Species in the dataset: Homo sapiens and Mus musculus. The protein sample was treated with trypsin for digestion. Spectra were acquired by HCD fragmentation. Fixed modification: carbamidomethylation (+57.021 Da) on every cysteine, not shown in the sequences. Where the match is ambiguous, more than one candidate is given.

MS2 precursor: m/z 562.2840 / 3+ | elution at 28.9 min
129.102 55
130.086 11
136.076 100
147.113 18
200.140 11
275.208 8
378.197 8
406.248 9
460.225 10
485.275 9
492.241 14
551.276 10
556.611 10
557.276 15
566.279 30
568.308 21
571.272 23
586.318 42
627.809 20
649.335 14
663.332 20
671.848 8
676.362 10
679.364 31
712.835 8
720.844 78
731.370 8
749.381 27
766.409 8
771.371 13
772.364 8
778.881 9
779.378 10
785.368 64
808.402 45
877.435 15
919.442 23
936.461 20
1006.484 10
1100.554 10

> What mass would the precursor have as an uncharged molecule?
1683.830 Da, calculated as (m/z − 1.00728) × 3.

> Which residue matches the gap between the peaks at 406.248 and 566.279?
Gap of 160.031 observed, consistent with residue mass 160.031 for cysteine (C) with carbamidomethylation.

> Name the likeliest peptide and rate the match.
KGIEGTYQELCMKK
Conf.: 0.99

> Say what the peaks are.
147.11 y1; 275.21 y2; 406.25 y3; 566.28 y4; 679.36 y5; 808.40 y6; 936.46 y7; 778.88 y13^2; 485.28 b5; 586.32 b6; 749.38 b7; 877.44 b8; 1006.48 b9; 129.10 y1-18; 130.09 y1-17; 919.44 y7-17; 460.23 y7-17^2; 568.31 b6-18; 731.37 b7-18; 551.28 b10-18^2; 556.61 parent-17^3; 136.08 imm(Y); 779.38 y13^2+i

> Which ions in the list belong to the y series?
y1, y2, y3, y4, y5, y6, y7 and y13.

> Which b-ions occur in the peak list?
b5, b6, b7, b8 and b9.

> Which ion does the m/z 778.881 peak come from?
m/z 778.881 = y13^2; the last 13 residues (GIEGTYQELCMKK), charge 2+.